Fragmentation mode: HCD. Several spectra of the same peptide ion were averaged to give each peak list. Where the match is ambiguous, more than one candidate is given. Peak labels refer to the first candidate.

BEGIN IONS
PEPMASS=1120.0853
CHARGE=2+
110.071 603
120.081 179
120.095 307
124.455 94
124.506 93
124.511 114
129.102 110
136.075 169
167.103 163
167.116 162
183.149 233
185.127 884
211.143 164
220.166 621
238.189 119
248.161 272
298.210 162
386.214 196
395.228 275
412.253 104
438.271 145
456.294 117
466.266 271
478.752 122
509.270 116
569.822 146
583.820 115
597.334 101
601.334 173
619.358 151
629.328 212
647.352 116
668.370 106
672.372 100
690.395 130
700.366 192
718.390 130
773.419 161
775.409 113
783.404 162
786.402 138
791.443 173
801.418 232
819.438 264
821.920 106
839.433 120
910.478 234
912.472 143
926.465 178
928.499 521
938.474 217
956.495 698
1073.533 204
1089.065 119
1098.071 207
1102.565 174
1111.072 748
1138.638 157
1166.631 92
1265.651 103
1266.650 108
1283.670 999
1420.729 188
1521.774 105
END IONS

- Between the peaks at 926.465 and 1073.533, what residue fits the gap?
  They sit 147.068 apart, and that matches phenylalanine (F) (residue mass 147.068).

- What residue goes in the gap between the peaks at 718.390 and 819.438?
  That is a gap of 101.048, so it matches threonine (T) (residue mass 101.048).

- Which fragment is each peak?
  H immonium = 110.071 | F immonium = 120.081 | Y immonium = 136.075 | y(1)-H2O = 167.116 | int PI-CO = 183.149 | y(1) = 185.127 | int PI = 211.143 | a(2) = 238.189 | y(2) = 298.210 | y(3) = 412.253 | y(4)-NH3 = 509.270 | b(10)++ = 583.820 | y(5) = 597.334 | a(5) = 619.358 | b(5) = 647.352 | y(6) = 668.370 | a(6) = 690.395 | b(6) = 718.390 | b(14)++ = 786.402 | a(7) = 791.443 | b(7) = 819.438 | b(15)++ = 821.920 | y(8) = 839.433 | y(9) = 926.465 | a(8) = 928.499 | b(8) = 956.495 | y(10) = 1073.533 | precursor-H2O++ = 1111.072 | a(10) = 1138.638 | b(10) = 1166.631 | y(12)-H2O = 1265.651 | y(12)-NH3 = 1266.650 | y(12) = 1283.670 | y(13) = 1420.729 | y(14) = 1521.774

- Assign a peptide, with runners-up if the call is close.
    R[Label:13C(6)15N(4)]VFAYATHPIFSGNAANNLR[Label:13C(6)15N(4)] (99%)

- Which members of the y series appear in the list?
  y1, y2, y3, y5, y6, y8, y9, y10, y12, y13 and y14.

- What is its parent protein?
  Ribose-phosphate pyrophosphokinase (prs, P0A717), residues 243 to 262.